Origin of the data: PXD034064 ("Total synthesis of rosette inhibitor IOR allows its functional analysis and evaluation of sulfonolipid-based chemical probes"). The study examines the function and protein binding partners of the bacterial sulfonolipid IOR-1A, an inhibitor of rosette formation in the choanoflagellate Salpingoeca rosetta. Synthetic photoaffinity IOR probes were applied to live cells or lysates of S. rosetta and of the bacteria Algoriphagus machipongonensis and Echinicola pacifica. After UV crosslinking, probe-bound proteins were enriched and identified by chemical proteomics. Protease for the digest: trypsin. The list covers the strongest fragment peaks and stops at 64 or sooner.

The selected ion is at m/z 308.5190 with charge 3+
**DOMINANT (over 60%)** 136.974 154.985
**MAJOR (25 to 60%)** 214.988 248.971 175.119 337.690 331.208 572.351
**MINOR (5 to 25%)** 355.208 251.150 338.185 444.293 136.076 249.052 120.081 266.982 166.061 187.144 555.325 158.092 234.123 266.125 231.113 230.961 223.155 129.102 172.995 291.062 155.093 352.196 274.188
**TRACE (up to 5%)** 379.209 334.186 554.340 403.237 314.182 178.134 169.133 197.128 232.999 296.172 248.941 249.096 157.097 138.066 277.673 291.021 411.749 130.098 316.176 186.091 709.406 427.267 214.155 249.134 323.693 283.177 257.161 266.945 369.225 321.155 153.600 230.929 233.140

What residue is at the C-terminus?
The residue is arginine (R).

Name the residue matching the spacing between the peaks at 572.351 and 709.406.
Gap of 137.055 observed, consistent with residue mass 137.059 for histidine (H).

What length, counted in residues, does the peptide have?
Peptide length = 8 residues.

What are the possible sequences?
TLHQLGVR
Posterior probability: 99%

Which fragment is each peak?
158.09 y1-NH3 | 175.12 y1 | 187.14 a2 | 197.13 b2-H2O | 257.16 y2-NH3 | 274.19 y2 | 314.18 y3-NH3 | 331.21 y3 | 334.19 b3-H2O | 352.20 b3 | 355.21 y6(2+) | 379.21 LHQ internal | 403.24 y7-NH3(2+) | 411.75 y7(2+) | 427.27 y4-NH3 | 444.29 y4 | 555.33 y5-NH3 | 572.35 y5 | 709.41 y6